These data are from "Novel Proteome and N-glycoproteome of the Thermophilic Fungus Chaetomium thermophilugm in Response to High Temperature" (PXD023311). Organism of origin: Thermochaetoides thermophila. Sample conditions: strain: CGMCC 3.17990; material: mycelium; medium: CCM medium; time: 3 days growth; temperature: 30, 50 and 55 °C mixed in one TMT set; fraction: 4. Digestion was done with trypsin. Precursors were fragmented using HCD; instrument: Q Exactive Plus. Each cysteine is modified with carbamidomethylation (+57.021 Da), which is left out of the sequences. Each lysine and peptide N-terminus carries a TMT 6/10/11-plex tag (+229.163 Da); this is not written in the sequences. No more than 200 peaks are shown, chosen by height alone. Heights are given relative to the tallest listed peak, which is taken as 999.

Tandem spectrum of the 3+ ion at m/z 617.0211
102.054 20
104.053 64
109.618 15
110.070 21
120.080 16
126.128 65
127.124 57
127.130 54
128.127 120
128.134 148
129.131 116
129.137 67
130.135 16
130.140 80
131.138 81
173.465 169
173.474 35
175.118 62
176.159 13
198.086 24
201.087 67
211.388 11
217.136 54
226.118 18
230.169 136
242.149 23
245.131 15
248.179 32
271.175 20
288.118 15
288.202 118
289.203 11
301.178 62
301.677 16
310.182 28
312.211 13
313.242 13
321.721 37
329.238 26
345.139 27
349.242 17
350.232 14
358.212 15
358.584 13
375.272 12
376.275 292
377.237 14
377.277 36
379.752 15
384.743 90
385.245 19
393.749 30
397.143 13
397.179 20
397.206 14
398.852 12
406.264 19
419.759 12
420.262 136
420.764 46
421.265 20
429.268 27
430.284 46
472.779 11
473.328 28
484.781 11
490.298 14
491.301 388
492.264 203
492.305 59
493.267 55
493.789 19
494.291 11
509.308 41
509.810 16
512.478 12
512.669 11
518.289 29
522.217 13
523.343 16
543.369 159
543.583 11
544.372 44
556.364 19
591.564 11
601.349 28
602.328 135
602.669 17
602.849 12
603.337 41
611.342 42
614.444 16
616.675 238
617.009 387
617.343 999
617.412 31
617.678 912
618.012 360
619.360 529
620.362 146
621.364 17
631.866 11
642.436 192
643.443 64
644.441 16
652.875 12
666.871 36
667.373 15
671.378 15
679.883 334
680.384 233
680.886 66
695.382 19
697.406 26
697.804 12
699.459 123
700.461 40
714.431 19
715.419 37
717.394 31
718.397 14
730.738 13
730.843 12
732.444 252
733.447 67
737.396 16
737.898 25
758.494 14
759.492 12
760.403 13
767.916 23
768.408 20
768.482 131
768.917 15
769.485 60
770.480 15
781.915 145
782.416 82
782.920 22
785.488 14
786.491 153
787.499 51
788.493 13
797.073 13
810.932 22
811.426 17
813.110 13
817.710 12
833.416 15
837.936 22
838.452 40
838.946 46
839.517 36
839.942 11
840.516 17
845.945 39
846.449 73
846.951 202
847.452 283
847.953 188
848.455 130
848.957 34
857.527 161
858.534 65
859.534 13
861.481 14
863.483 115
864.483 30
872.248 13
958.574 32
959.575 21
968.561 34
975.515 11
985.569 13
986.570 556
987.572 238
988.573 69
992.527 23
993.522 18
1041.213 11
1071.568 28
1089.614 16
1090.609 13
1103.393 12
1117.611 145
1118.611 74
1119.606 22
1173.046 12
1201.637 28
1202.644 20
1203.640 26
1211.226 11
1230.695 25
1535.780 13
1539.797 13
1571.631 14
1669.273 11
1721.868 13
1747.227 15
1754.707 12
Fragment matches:
b8: 986.570
y3: 619.360
y2: 491.301
y1: 376.275
y4: 732.444
b8+i: 987.572
b4: 642.436
b7: 857.527
b3: 543.369
b6: 786.491
reporter: 128.134
y3+i: 620.362
b9: 1117.611
tag ion: 230.169
y3-NH3: 602.328
b6-H2O: 768.482
b5: 699.459
reporter: 128.127
reporter: 129.131
y5: 863.483
reporter: 131.138
reporter: 130.140
b9+i: 1118.611
b8+2i: 988.573
y4+i: 733.447
reporter: 129.137
int. AE: 201.087
reporter: 126.128
b7+i: 858.534
Imm-M: 104.053
b4+i: 643.443
y3-H2O^2: 301.178
b6-H2O+i: 769.485
y2+i: 492.305
reporter: 127.124
reporter: 127.130
int. ML-CO: 217.136
b6+i: 787.499
b2: 430.284
b3+i: 544.372
parent-NH3^3: 611.342
y3-NH3+i: 603.337
b5+i: 700.461
y4-NH3: 715.419
b7-H2O: 839.517
y1+i: 377.277
b8-H2O: 968.561
a8: 958.574
y5+i: 864.483
y3-H2O: 601.349
y3^2: 310.182
int. GSAE: 345.139
b1: 329.238
b10: 1230.695
y6: 992.527
int. LQ: 242.149
b9+2i: 1119.606
a8+i: 959.575
Imm-E: 102.054
y4-H2O: 714.431
y6+i: 993.522
y3+2i: 621.364
b7-H2O+i: 840.516
a9: 1089.614
b4+2i: 644.441
a4: 614.444
y3-H2O^2+i: 301.677
reporter: 130.135
int. SAE: 288.118
y4-NH3^2: 358.212
int. ML: 245.131
a6: 758.494
b7+2i: 859.534
a9+i: 1090.609
a6+i: 759.492
Peptide: VTLVGSAEMLQDK
Chance of being right: 99%
Modifications: only the fixed ones
Chemical formula: C75[13C]8H143N17[15N]2O25S
Precursor error: -1.0 ppm
Bonds covered: 12 of 12
Measured neutral mass: 1848.041 Da